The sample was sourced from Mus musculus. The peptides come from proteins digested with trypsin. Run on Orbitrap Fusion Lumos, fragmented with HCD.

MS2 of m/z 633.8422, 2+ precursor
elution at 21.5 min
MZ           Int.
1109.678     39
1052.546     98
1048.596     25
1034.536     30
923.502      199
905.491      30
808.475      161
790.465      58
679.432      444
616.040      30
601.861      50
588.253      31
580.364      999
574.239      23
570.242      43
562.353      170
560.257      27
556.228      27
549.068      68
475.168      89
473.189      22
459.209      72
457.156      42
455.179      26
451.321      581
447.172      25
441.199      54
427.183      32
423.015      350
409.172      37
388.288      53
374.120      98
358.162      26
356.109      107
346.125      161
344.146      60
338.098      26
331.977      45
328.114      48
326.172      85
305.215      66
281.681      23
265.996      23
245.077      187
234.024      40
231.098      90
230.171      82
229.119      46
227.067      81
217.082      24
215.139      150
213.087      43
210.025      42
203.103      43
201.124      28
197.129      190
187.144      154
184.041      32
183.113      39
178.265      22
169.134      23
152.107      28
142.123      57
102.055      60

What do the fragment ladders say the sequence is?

At charge 2+, a precursor m/z of 633.8422 gives a neutral mass of 1265.670 Da.

From a start of water plus a proton (19.018), the y ions read from the C-terminal end:
y1 451.321: +432.303 = K(+304.21)
y2 580.364: +129.043 = E
y3 679.432: +99.068 = V
y4 808.475: +129.043 = E
y5 923.502: +115.027 = D
y6 1052.546: +129.044 = E
Step from the final y ion to the whole peptide (MH+): 214.13 = a gap consistent with L/I + T

Starting from a proton (1.007), the b series reads from the N-terminus:
b2 215.139: +214.132 = a gap consistent with L/I + T
b4 459.209: +244.070 = a gap consistent with D + E, or M(+15.99) + P
b5 588.253: +129.044 = E
Remaining mass between the last b ion and MH+ - H2O: 660.41 = residues left unassigned

Together the steps give (214.132 Da)EDEVEK[TMTpro], with each open stretch written as its mass.

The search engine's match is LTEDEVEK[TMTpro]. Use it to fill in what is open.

LT accounts for the 214.132 gap (calc. 214.132).
Whole peptide: calculated 1265.668 Da, measured 1265.670.

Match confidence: high, 99%
Interpreted peaks: 580.364: y2; 451.321: y1; 679.432: y3; 923.502: y5; 197.129: b2-H2O; 245.077: int(ED); 562.353: y2-H2O; 346.125: int(TED); 808.475: y4; 187.144: a2; 215.139: b2; 356.109: int(EDE-H2O); 1052.546: y6; 374.120: int(EDE); 231.098: int(TE); 475.168: int(TEDE); 326.172: b3-H2O; 227.067: int(ED-H2O); 459.209: b4; 305.215: tag ion; 344.146: int(DEV); 102.055: imm E; 790.465: y4-H2O; 441.199: b4-H2O; 328.114: int(TED-H2O); 229.119: int(EV); 203.103: int(TE-CO); 570.242: b5-H2O; 213.087: int(TE-H2O); 588.253: b5; 1034.536: y6-H2O; 905.491: y5-H2O; 201.124: int(EV-CO); 560.257: a5; 358.162: int(EVE); 217.082: int(ED-CO); 473.189: int(EDEV)